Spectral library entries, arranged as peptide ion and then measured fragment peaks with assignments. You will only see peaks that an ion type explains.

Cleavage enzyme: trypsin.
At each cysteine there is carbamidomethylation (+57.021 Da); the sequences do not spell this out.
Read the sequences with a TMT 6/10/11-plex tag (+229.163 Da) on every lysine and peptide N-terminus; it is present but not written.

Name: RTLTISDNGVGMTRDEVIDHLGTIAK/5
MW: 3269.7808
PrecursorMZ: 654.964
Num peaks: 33
110.07 999 immonium H
225.10 64 int(DH-CO)
230.17 105 intact tag
253.09 38 int(DH)
376.28 198 y1
407.77 38 b5++
447.31 466 y2
508.80 273 b7++
560.40 163 y3
565.82 52 b8++
594.33 183 b9++
616.32 47 b15+++
643.86 85 b10++
651.56 22 precursor-NH3^5
651.76 24 precursor-NH3^5 M+1
659.34 132 b16+++
661.44 128 y4
672.38 34 b11++
684.42 24 b4-NH3
692.36 121 b17+++
700.46 62 y5-H2O
718.46 489 y5
730.06 58 b18+++
768.40 617 b19+++
831.55 54 y6
988.50 37 b16++
989.00 51 b16++ M+1
1016.59 39 b7
1038.04 51 b17++
1143.59 33 b19-NH3++
1152.09 93 b19++
1152.60 166 b19++ M+1
1187.65 29 b9
Certainty: firm

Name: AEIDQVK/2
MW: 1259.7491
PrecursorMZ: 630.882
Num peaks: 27
230.17 999 intact tag
244.09 30 int(DQ)
273.21 183 a1
301.21 295 b1
357.18 26 int(IDQ)
359.25 22 y1-NH3
376.27 602 y1
402.25 159 a2
430.25 623 b2
475.34 184 y2
515.34 69 a3
543.33 156 b3
585.39 61 y3-H2O
586.37 180 y3-NH3
603.40 469 y3
621.88 31 precursor-H2O++
622.37 52 precursor-NH3++
658.36 764 b4
701.40 22 y4-NH3
718.43 196 y4
758.42 76 a5
786.42 422 b5
831.51 143 y5
857.49 53 a6
885.49 187 b6
942.55 16 y6-H2O
960.56 84 y6
Certainty: firm